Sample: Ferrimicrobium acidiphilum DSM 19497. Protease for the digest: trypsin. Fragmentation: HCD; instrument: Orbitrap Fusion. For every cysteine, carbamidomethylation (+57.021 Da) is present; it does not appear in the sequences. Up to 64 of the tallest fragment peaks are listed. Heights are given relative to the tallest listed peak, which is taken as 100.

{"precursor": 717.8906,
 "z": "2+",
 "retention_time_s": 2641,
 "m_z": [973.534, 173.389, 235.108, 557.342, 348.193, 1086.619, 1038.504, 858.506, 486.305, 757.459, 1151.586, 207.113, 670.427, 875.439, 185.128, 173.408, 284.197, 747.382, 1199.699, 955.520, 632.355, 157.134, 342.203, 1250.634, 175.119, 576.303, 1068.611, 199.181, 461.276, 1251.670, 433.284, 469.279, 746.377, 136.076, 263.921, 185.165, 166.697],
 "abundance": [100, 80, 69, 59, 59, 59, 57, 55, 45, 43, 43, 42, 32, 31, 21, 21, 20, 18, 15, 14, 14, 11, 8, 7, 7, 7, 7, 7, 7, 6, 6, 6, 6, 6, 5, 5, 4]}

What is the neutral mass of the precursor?
Result 1433.767 Da; calc: (m/z − 1.00728) × 2.

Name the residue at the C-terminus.
R, that is, arginine.

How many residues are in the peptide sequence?
12 residues.

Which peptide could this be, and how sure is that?
ALVLYQDWIGTR (near certain, 99%)

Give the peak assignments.
y8 1038.504 | y9 1151.586 | y7 875.439 | b2 185.128 | b3 284.197 | y6 747.382 | y5 632.355 | a2 157.134 | y1 175.119 | y9++ 576.303 | imm(Y) 136.076
Probably mixed in: SFLLDTSIAPLTR [z=2] - b2 235.108 | b3 348.193 | b4 461.276 | y4 486.305 | y5 557.342 | y6 670.427 | y7 757.459 | y8 858.506 | y9 973.534 | y10 1086.619 | y11 1199.699